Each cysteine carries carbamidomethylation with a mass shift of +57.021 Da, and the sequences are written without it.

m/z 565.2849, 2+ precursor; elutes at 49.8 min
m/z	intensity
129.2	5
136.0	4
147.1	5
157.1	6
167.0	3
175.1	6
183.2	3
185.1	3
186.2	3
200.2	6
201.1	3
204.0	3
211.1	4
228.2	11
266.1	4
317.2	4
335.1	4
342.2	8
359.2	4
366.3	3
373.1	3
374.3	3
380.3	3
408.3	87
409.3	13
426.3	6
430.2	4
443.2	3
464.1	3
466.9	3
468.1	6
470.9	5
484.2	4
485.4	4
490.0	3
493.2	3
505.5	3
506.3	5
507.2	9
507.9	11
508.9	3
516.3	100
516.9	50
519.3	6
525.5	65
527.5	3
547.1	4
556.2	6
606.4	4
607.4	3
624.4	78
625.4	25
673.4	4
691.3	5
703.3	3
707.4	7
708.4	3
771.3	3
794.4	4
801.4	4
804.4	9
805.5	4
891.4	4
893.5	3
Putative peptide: RAPT(ph)PPAPSR 0.99
PTMs: phosphorylation on T4 | Chemical formula: C45H77N16O16P | Precursor error: +9.9 ppm | Explained intensity: 56% | Protein match: Altered inheritance of mitochondria protein 3 (AIM3, P38266) | Protein positions: 726-735 | Precursor neutral mass: 1128.555 Da | Stretches of unproven order: R1-A2, P3-T4, P8-S9
Marked peaks:
129.2	a1
175.1	y1
200.2	a2
211.1	b2-NH3
228.2	b2
359.2	y3
408.3	b4-H3PO4
409.3	b4-H3PO4 13C
430.2	y4
506.3	b4
516.3	p-H3PO4++
606.4	y6-H2O
624.4	y6
625.4	y6 13C
673.4	b7-H3PO4
707.4	y7-H3PO4
708.4	y7-H3PO4 13C
771.3	b7
804.4	y8-H3PO4

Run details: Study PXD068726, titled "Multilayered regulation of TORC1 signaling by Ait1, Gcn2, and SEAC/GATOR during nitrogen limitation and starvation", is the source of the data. The biological material was derived from Saccharomyces cerevisiae. Digested with trypsin. The measurements were made on Orbitrap Fusion Lumos. The fragment scans are low resolution (about ±0.5 m/z).